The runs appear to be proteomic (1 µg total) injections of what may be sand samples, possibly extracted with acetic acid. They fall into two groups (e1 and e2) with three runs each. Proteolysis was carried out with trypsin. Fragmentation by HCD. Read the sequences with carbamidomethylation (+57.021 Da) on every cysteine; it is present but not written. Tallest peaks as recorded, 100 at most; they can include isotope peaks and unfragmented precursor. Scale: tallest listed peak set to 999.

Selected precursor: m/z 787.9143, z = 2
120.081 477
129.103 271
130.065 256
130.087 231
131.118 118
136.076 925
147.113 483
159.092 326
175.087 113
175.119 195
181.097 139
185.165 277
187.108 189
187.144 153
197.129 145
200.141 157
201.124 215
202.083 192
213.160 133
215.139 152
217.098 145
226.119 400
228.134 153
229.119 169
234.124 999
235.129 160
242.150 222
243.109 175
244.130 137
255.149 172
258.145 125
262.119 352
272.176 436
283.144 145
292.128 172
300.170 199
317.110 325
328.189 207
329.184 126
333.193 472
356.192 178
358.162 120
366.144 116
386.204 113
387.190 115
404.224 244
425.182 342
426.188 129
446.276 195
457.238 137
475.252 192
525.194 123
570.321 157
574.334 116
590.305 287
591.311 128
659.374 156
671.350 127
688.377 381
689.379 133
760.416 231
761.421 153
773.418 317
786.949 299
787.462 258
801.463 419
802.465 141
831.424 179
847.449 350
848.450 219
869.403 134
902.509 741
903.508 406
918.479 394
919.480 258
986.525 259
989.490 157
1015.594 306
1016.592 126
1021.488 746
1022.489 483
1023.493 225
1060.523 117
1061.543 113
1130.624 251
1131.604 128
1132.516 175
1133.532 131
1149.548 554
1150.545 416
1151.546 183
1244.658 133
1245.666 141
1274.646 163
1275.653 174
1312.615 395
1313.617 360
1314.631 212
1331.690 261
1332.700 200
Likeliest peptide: GSVSNDLTLNQLWK
Conf.: 0.99
Modifications: none | Precursor mass error: +2.6 ppm | Backbone bonds with an ion: 11 of 13 | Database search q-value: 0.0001 | Neutral mass: 1573.814 Da
Fragment matches: y7 902.509, y1 147.113, y2 333.193, y6 801.463, y7 iso1 903.508, b3-H2O 226.119, y5 688.377, immonium W 159.092, int(SND) 317.110, y8 1015.594, y1-H2O 129.103, y11 1331.690, y9 1130.624, y1-NH3 130.087, y11 iso1 1332.700, y3 446.276, int(LNQ) 356.192, y6 iso1 802.465, y10 iso1 1245.666, int(TLNQ) 457.238, b3 244.130, y5 iso1 689.379, y10 1244.658, y5-NH3 671.350, int(TLN) 329.184, y8 iso1 1016.592, y4 574.334